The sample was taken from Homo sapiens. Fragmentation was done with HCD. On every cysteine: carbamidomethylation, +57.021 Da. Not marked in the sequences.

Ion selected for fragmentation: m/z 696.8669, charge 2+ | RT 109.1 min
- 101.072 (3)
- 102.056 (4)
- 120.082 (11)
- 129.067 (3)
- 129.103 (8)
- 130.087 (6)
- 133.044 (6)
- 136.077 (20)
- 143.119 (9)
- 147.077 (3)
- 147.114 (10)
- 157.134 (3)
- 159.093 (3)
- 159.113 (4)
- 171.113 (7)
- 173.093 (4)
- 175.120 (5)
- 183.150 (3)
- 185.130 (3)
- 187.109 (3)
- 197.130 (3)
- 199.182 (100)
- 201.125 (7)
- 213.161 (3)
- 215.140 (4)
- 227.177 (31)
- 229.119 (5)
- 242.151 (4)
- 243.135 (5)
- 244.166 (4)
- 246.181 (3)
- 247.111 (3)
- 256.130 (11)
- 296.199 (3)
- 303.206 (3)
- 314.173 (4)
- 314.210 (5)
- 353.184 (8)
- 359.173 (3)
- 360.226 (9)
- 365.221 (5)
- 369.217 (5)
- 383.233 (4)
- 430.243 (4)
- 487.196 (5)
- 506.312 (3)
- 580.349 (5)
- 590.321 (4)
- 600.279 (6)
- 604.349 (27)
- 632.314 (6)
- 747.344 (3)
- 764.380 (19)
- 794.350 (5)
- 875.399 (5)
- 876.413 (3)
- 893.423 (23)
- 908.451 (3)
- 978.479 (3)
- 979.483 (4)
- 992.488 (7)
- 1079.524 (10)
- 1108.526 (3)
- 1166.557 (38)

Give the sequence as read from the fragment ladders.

Precursor record: m/z 696.8669 | charge 2+ | neutral mass 1391.719 Da.

y series, read from the C-terminus, beginning at water plus a proton (19.018):
y1 147.114: +128.096 = K
y2 246.181: +99.067 = V
y3 303.206: +57.025 = G
y4 360.226: +57.020 = G
y6 604.349: +244.123 = perhaps F + P, or L/I + M (order unknown)
y7 764.380: +160.031 = C(+57.02)
y8 893.423: +129.043 = E
y9 992.488: +99.065 = V
y10 1079.524: +87.036 = S
y11 1166.557: +87.033 = S
The last y ion falls 226.17 short of MH+, which corresponds to a mass that would fit L/I + L/I

b series, reading in from the N-terminus, initial value a proton (1.007):
b2 227.177: +226.170 = a mass that would fit L/I + L/I
b3 314.210: +87.033 = S

Putting the steps together: [226.170 Da]SSVEC[244.123 Da]GGVK. This is not a full sequence.

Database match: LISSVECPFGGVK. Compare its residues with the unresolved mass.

LI accounts for the 226.170 gap (calc. 226.168).
PF accounts for the 244.123 gap (calc. 244.121).
The peptide's calculated mass is 1391.712 Da.

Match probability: 99%
Fragment matches: 147.114 y(1) | 246.181 y(2) | 303.206 y(3) | 360.226 y(4) | 604.349 y(6) | 764.380 y(7) | 893.423 y(8) | 992.488 y(9) | 1079.524 y(10) | 1166.557 y(11) | 227.177 b(2) | 314.210 b(3) | 129.103 y(1)-H2O | 130.087 y(1)-NH3 | 296.199 b(3)-H2O | 383.233 b(4)-H2O | 199.182 a(2) | 159.113 int(SV-CO) | 187.109 int(SV) | 201.125 int(IS) | 229.119 int(VE) | 359.173 int(PFGG) | 102.056 immonium E | 120.082 immonium F | 133.044 immonium C(cam)